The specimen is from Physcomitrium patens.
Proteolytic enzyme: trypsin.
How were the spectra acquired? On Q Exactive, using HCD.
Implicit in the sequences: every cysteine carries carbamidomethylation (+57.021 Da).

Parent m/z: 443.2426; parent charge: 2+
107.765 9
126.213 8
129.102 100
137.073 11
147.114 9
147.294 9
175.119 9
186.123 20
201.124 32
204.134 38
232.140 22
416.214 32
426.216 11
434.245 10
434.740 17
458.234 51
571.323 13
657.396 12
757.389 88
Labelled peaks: 175.119 -> y1 +R | 232.140 -> y2 +G | 458.234 -> y4 +PE | 571.323 -> y5 +L | 757.389 -> y7 +GE | 186.123 -> b2 +KG | 434.245 -> p-H2O 2+
Assignment: KGELPEGR
Reliability: confident, 99%
Elemental formula: C37H64N12O13
Error: -1.1 ppm
Share of listed intensity explained: 43%
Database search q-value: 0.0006
Observed mass: 884.471 Da
Order taken from the database: P5-E6